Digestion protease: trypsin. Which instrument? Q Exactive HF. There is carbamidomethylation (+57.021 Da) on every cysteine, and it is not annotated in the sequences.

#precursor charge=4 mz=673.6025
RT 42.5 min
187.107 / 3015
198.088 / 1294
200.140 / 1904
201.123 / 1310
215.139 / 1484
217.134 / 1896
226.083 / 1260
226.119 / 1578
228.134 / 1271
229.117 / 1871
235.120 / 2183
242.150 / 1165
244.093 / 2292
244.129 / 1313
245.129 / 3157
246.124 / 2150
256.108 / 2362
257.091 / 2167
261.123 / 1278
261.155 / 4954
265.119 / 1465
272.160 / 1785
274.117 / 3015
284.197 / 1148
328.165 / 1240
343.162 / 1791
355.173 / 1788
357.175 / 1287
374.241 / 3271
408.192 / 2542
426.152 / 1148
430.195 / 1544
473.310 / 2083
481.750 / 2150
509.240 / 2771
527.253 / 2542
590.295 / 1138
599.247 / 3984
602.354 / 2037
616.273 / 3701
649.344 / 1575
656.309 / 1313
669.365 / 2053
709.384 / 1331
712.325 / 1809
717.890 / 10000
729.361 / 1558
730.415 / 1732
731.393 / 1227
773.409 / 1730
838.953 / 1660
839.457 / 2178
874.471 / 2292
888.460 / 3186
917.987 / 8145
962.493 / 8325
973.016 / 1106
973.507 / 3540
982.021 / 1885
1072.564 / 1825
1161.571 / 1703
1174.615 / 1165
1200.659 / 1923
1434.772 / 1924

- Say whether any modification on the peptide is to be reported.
  No, none.

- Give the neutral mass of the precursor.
  First m/z − 1.00728, then × 4: 2690.381 Da.

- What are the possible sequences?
  WSVENIQSALEPHKNDIQEVLNK
Posterior probability: 99%

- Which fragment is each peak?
  261.155 [y2]; 374.241 [y3]; 473.310 [y4]; 602.354 [y5]; 730.415 [y6]; 1072.564 [y9]; 1200.659 [y10]; 669.365 [y11^2+]; 1434.772 [y12]; 717.890 [y12^2+]; 838.953 [y14^2+]; 874.471 [y15^2+]; 917.987 [y16^2+]; 982.021 [y17^2+]; 274.117 [b2]; 616.273 [b5]; 729.361 [b6]; 244.129 [y2-NH3]; 709.384 [y12-NH3^2+]; 773.409 [y13-H2O^2+]; 973.016 [y17-H2O^2+]; 973.507 [y17-NH3^2+]; 256.108 [b2-H2O]; 355.173 [b3-H2O]; 599.247 [b5-NH3]; 712.325 [b6-NH3]; 246.124 [a2]; 187.107 [SV internal]; 200.140 [NI-CO internal]; 201.123 [VE-CO internal]; 226.083 [EN-H2O internal]; 228.134 [NI internal]; 229.117 [VE internal]; 235.120 [PH internal]; 242.150 [IQ internal]; 244.093 [EN internal]; 272.160 [SAL internal]; 343.162 [VEN internal]; 357.175 [ENI internal]; 430.195 [SVEN internal]; 839.457 [y14^2+ iso1]

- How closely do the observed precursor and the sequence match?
  The expected m/z is 673.5989, making the error +5.4 ppm.

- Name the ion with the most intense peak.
  m/z: 717.890 | Ion: y12^2+ | Description: the last 12 residues (PHKNDIQEVLNK), charge 2+

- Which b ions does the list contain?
  b2, b5 and b6.